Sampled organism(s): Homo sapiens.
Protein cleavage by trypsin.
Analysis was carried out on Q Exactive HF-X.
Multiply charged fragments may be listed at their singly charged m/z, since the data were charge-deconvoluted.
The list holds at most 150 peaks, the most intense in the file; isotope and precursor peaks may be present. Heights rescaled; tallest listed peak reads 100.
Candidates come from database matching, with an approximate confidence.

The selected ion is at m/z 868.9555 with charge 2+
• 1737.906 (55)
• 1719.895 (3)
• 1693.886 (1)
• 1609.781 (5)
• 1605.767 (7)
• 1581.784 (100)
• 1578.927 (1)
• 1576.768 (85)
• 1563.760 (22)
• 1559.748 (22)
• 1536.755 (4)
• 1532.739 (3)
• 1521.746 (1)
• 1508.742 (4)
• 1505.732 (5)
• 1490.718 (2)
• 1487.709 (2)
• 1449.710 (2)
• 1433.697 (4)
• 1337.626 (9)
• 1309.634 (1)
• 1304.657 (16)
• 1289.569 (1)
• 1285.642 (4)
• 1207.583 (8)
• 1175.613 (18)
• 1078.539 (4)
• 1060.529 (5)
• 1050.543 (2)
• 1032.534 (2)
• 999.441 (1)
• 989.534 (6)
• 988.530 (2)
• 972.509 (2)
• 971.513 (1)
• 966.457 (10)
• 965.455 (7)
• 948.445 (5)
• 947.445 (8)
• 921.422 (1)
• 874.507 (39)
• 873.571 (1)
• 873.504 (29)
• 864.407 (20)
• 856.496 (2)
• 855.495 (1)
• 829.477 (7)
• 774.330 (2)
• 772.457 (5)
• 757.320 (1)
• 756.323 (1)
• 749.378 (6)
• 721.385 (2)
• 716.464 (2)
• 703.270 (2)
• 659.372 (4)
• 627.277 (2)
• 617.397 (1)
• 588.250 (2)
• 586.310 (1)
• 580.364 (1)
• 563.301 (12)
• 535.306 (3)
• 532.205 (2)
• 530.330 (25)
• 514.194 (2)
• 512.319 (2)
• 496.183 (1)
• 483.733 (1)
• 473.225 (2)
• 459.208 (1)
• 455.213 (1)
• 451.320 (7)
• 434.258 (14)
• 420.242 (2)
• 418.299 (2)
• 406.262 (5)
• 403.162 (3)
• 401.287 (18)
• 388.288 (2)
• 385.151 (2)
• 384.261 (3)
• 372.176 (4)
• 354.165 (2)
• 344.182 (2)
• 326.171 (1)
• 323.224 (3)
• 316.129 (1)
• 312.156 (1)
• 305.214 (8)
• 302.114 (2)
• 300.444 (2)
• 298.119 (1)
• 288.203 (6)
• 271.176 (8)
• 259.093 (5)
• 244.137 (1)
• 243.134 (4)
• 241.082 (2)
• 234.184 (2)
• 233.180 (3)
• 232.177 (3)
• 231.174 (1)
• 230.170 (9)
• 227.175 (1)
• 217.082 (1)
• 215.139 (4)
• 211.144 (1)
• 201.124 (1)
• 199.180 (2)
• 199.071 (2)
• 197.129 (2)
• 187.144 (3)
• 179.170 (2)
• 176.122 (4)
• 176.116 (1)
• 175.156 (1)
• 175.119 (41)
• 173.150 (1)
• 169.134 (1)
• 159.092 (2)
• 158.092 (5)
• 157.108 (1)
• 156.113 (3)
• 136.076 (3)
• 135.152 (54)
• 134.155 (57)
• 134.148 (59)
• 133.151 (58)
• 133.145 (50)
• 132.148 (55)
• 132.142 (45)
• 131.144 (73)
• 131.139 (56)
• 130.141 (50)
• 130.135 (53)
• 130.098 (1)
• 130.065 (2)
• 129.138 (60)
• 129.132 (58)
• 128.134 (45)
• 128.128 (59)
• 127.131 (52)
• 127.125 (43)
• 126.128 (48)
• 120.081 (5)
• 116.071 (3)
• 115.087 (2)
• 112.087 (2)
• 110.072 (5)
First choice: (+304.21)-EQ(+0.98)WDTIEELIR
Chance of being right: 99%
Runners-up: -
Modifications: a TMTpro tag on the N-terminus and deamidation on Q2; Monoisotopic mass: 1735.8953 Da; Mass error: +0.6 ppm; Share of listed intensity explained: 69%; Backbone bonds with an ion: 10 of 10; Source protein: 2,4-dienoyl-CoA reductase [(3E)-enoyl-CoA-producing], mitochondrial (DECR1, Q16698)
Fragment assignments: 112.087 (R-NH3 immonium), 126.128 (tag reporter), 127.125 (tag reporter), 127.131 (tag reporter), 128.128 (tag reporter), 128.134 (tag reporter), 129.132 (tag reporter), 129.138 (tag reporter), 130.135 (tag reporter), 130.141 (tag reporter), 131.139 (tag reporter), 131.144 (tag reporter), 132.142 (tag reporter), 132.148 (tag reporter), 133.145 (tag reporter), 133.151 (tag reporter), 134.148 (tag reporter), 134.155 (tag reporter), 135.152 (tag reporter), 157.108 (y1-H2O), 158.092 (y1-NH3), 159.092 (W immonium), 175.119 (y1), 176.122 (y1 isotope), 271.176 (y2-NH3), 288.203 (y2), 305.214 (tag ion), 326.171 (internal-TIE-H2O), 344.182 (internal-TIE), 354.165 (internal-IEE-H2O), 372.176 (internal-IEE), 384.261 (y3-NH3), 385.151 (internal-WDT-H2O), 401.287 (y3), 403.162 (internal-WDT), 406.262 (a1), 434.258 (b1), 459.208 (internal-DTIE), 473.225 (internal-TIEE), 512.319 (y4-H2O), 530.330 (y4), 532.205 (internal-Q(+0.98)WDT), 535.306 (a2), 563.301 (b2), 659.372 (y5), 721.385 (a3), 749.378 (b3), 772.457 (y6), 855.495 (y7-H2O), 864.407 (b4), 873.504 (y7), 947.445 (b5-H2O), 948.445 (b5-H2O isotope), 965.455 (b5), 971.513 (y8-NH3), 988.530 (y8), 1050.543 (a6), 1060.529 (b6-H2O), 1078.539 (b6), 1207.583 (b7), 1285.642 (y10-H2O), 1449.710 (b9)